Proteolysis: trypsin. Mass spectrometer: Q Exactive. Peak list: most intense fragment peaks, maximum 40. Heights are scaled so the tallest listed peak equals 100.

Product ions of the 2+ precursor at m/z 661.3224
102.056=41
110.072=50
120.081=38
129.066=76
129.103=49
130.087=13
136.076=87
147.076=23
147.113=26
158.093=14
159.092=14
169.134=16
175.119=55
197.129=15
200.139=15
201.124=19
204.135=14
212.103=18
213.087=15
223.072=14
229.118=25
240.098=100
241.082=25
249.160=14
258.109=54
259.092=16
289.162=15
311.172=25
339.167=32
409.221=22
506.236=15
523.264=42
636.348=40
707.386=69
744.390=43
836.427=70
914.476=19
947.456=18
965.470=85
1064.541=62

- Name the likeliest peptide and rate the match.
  {"EQVEEALNSFR": "near certain"}

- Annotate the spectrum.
  240.098 = b2-18; 965.470 = y8; 836.427 = y7; 707.386 = y6; 1064.541 = y9; 175.119 = y1; 258.109 = b2; 523.264 = y4; 102.056 = a1; 636.348 = y5; 120.081 = imm(F); 339.167 = b3-18; 241.082 = b2-17; 229.118 = int(VE); 409.221 = y3; 201.124 = int(VE-28); 947.456 = y8-18; 259.092 = int(EE); 506.236 = y4-17; 158.093 = y1-17

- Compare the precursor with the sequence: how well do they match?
  The deviation from the calculated m/z of 661.3228 is -0.6 ppm.

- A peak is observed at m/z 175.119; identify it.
  The identity of the m/z 175.119 peak is y1: the last residue (R), charge 1+.

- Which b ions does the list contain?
  b2.

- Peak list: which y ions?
  y1, y3, y4, y5, y6, y7, y8 and y9.